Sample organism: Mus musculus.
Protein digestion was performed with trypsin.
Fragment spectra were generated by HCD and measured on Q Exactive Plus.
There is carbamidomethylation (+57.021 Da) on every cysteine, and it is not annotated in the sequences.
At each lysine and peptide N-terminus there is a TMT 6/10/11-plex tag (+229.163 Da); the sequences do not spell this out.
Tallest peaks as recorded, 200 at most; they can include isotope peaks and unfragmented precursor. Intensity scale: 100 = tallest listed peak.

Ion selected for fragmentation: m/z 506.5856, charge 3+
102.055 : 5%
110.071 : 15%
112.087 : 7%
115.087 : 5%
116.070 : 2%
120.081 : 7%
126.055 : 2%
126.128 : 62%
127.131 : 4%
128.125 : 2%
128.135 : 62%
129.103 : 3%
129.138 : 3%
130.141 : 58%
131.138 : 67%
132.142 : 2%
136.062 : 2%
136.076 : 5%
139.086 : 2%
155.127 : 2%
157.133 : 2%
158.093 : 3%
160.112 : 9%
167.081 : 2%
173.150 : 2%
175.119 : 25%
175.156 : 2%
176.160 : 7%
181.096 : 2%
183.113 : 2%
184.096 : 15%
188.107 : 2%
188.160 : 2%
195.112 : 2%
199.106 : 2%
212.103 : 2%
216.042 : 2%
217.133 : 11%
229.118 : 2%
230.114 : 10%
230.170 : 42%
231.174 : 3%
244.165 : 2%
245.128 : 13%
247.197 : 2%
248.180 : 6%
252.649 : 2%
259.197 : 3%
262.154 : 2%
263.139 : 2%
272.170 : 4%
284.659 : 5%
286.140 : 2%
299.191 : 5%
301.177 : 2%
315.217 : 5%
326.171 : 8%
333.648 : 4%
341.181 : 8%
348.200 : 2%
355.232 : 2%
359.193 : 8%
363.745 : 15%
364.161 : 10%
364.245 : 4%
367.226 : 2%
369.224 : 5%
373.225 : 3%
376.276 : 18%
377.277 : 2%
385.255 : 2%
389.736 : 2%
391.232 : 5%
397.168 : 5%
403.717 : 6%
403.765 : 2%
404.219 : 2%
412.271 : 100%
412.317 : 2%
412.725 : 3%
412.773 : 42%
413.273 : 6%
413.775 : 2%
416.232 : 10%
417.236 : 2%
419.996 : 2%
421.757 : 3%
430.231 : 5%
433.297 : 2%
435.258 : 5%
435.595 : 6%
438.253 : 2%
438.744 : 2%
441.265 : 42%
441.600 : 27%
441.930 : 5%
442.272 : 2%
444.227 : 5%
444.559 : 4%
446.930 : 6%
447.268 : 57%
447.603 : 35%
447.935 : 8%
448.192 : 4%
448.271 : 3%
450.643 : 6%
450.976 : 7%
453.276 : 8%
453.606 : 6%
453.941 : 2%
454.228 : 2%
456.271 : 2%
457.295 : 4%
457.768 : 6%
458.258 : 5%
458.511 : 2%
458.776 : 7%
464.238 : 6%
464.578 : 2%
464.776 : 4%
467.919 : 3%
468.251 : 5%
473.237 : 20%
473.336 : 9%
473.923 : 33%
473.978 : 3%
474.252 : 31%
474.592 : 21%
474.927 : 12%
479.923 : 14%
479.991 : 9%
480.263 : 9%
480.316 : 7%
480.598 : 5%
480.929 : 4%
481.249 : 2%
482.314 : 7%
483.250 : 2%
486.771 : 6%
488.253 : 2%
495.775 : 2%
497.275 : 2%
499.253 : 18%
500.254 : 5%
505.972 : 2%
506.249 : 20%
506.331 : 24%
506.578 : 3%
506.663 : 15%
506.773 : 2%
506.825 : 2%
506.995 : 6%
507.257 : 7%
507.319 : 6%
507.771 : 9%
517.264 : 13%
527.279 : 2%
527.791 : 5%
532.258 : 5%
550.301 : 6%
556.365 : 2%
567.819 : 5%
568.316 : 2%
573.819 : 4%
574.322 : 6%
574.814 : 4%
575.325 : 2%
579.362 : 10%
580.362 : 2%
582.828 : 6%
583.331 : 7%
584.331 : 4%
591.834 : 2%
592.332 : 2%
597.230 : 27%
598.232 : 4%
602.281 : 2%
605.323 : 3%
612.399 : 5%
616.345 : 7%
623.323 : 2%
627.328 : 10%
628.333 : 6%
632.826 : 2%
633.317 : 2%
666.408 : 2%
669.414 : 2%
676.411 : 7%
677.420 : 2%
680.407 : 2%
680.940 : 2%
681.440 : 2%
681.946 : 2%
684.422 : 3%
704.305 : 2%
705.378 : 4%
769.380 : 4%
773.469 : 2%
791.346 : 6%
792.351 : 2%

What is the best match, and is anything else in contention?
S[+79.9663]MS[+79.9663]PPPKR
Estimated probability: 0.99
Next best: nothing close

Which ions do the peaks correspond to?
y1+: 175.119
y3++: 315.217
y4++: 363.745
y5++: 412.271
y6++: 495.775
b1+: 397.168
y1-NH3+: 158.093
y3-NH3+: 612.399
y4-NH3++: 355.232
b2-H3PO4+: 430.231
b3-H3PO4+: 597.230
b7-H3PO4++: 623.323
prec-H3PO4+++: 473.923
imm(R-NH3): 112.087
intact tag: 230.170
tag reporter: 126.128
tag reporter: 127.131
tag reporter: 128.125
tag reporter: 128.135
tag reporter: 129.138
tag reporter: 130.141
tag reporter: 131.138
tag reporter M+1: 132.142
intact tag M+1: 231.174
y4++ M+1: 364.245
y5++ M+1: 412.773
y5++ M+2: 413.273
y5++ M+3: 413.775
b3-H3PO4+ M+1: 598.232